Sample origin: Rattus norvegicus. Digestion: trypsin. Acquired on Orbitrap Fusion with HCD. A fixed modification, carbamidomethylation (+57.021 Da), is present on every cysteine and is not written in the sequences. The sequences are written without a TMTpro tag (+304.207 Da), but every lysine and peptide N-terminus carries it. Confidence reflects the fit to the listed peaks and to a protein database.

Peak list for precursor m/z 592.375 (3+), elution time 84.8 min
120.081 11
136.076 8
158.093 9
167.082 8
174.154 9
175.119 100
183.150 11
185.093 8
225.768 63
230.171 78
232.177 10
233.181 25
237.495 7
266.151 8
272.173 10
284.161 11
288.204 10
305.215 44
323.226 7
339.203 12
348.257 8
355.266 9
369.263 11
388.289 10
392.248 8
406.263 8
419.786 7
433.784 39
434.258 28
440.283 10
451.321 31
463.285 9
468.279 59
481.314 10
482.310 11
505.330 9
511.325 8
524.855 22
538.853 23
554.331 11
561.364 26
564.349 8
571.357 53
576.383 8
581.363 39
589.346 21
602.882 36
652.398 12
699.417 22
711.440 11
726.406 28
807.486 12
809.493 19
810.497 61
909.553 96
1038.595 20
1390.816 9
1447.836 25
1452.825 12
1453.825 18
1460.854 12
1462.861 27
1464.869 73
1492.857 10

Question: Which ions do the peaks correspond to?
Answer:
y1 +R: 175.119
y2 +L: 288.204
y5 +PSV: 571.357
y6 +Q: 699.417
y8 +PI: 909.553
y9 +E: 1038.595
b1 2+ +K: 369.263
b2 2+ +E: 433.784
b3 2+ +P: 482.310
b4 2+ +I: 538.853
b5 2+ +Q: 602.882
y1-NH3: 158.093
y5-NH3: 554.331
int. PSV-H2O: 266.151
int. PSV: 284.161
int. PIQ: 339.203
tag ion: 305.215

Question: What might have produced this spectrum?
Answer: KEPIQPSVLR
Probability: 99%
Could also be: none found

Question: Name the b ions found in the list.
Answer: b1, b2, b3, b4 and b5.

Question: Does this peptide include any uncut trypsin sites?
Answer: Yes, 1: after K1.

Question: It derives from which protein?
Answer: Synaptotagmin-17 (Syt17, Q62807), residues 136 to 145.

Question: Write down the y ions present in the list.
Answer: y1, y2, y5, y6, y8 and y9.